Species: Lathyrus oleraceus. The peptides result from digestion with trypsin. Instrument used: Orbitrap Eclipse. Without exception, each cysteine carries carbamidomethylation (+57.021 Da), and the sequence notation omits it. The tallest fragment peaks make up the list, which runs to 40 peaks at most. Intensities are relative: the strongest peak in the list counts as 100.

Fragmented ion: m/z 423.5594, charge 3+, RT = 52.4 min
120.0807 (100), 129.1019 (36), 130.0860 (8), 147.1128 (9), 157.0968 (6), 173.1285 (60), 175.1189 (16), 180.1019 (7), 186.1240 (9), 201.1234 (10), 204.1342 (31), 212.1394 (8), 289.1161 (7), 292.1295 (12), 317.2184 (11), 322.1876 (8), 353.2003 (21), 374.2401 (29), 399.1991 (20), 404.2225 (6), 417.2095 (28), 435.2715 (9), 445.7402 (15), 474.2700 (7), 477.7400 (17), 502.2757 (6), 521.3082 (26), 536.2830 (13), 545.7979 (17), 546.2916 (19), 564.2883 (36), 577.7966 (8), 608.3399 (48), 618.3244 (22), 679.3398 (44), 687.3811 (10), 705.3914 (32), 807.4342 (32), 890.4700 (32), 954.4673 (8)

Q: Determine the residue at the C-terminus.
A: Lysine, K.

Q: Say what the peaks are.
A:
147.1128 → y(1)
204.1342 → y(2)
317.2184 → y(3)
374.2401 → y(4)
521.3082 → y(5)
608.3399 → y(6)
705.3914 → y(7)
353.2003 → y(7)^2
417.2095 → b(5)
129.1019 → y(1)-H2O
130.0860 → y(1)-NH3
186.1240 → y(2)-H2O
687.3811 → y(7)-H2O
399.1991 → b(5)-H2O
289.1161 → int(SGGS)
292.1295 → int(GSF)
120.0807 → immonium F

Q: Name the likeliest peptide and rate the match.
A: KSGGSFPSFGLGK (0.99)
Probable second peptide in the scan: ISIM(ox)KDELFR, charge 3, m/z 423.23; its peaks: y(1) 175.1189, b(2) 201.1234, y(2) 322.1876, y(3) 435.2715, y(5) 679.3398, y(6) 807.4342, y(7) 954.4673